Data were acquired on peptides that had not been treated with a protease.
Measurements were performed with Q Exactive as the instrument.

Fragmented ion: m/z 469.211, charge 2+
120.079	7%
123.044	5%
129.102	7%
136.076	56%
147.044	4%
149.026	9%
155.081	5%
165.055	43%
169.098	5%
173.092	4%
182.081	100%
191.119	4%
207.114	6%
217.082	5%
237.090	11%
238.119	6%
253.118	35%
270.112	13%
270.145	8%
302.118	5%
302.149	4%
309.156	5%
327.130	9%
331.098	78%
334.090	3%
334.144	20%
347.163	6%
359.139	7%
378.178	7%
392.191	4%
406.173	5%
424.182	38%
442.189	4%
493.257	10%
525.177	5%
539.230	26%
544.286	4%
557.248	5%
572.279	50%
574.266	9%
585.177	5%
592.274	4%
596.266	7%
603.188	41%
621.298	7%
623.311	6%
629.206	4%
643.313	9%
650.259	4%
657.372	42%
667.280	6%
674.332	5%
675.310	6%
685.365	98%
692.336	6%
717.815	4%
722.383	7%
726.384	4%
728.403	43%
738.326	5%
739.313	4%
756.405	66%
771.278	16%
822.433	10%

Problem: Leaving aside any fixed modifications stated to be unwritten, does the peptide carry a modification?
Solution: Yes. The peptide carries the following: oxidation on M3.

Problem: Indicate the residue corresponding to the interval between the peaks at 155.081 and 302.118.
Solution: The gap equals 147.037 and corresponds to methionine (M) with oxidation, which has a residue mass of 147.035.

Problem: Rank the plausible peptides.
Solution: GPM[Oxidation]GPTQAY
Confidence: 0.99

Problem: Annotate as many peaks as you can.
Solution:
mz,ion
136.076,imm Y
155.081,b2
182.081,y1
238.119,b3-CH4SO
253.118,y2
302.118,b3
359.139,b4
392.191,b5-CH4SO
539.230,b6-H2O
621.298,b7-CH4SO
667.280,b7-H2O
692.336,b8-CH4SO
738.326,b8-H2O
739.313,b8-NH3

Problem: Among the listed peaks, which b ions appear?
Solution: b2, b3 and b4.

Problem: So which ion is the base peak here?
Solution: m/z 182.081 represents y1, namely the last residue (Y), charge 1+.

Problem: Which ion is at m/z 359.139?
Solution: Ion b4 is the peak at m/z 359.139: the first 4 residues (GPMG), charge 1+.